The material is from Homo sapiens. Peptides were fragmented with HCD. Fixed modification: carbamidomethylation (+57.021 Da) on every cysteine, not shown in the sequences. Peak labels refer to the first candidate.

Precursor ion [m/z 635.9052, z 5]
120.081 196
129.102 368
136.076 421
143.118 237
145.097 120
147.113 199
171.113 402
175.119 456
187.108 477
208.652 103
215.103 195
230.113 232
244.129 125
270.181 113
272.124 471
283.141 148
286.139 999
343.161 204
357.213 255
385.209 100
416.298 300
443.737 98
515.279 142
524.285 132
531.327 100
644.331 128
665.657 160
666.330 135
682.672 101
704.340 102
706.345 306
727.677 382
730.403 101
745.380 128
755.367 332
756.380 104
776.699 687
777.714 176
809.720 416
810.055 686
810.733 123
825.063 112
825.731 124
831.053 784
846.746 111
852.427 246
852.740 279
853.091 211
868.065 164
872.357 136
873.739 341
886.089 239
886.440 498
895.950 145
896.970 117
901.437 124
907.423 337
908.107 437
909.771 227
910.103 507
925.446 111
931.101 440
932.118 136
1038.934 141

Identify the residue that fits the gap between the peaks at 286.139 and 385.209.
Gap 99.070: valine (V), residue mass 99.068.

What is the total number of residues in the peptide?
27 residues.

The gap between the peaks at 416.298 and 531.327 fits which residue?
The gap equals 115.029 and corresponds to aspartate (D), which has a residue mass of 115.027.

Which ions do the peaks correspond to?
immonium F at 120.081; immonium Y at 136.076; a2 at 143.118; b2 at 171.113; y1 at 175.119; y3++ at 208.652; int. GDV at 272.124; b3 at 286.139; int. GDVA at 343.161; a4 at 357.213; b4 at 385.209; y3 at 416.298; y7++ at 443.737; y4 at 531.327; y16+++ at 665.657; y18+++ at 727.677; y19+++ at 776.699; y20+++ at 831.053; y21+++ at 873.739; y22+++ at 907.423; y23+++ at 931.101

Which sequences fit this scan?
1. IGDVATQYFADRDM[Oxidation]FCAGRVPEEDLKR: 99%

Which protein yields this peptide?
T-complex protein 1 subunit eta (CCT7, Q99832), residues 295 to 321.